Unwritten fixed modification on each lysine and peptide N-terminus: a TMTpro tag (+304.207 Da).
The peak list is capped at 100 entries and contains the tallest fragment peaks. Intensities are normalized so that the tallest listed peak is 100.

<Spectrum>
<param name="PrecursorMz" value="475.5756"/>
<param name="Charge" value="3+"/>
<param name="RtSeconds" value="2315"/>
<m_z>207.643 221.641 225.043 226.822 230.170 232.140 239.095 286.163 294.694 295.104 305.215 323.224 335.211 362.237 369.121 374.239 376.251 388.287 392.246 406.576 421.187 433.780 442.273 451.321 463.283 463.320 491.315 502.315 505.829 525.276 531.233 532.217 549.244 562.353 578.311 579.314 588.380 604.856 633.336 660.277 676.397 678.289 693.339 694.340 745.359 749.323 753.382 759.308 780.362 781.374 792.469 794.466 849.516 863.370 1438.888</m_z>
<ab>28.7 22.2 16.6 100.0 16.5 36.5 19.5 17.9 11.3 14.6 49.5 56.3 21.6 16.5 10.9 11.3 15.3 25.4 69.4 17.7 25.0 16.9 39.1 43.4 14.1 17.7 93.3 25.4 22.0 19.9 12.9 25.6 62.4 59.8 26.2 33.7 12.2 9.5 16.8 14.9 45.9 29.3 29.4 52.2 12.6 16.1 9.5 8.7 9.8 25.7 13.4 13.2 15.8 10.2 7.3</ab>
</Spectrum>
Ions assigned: 421.19 = y3, 549.24 = y4, 678.29 = y5, 749.32 = y6, 863.37 = y7, 392.25 = b1, 491.32 = b2, 562.35 = b3, 676.40 = b4, 531.23 = y4-H2O, 532.22 = y4-NH3, 660.28 = y5-H2O, 463.32 = a2, 305.22 = intact tag
Possible sequences: {"SVANAEQMDR": 0.99}
Molecular formula: C51[13C]7H98N16[15N]2O21S
Precursor mass error: -0.0 ppm
Share of listed intensity explained: 36%
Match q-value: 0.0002
Neutral mass: 1423.705 Da
Order not shown by the fragments: M8-R10

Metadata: Digestion: trypsin. Data acquired on Orbitrap Fusion Lumos.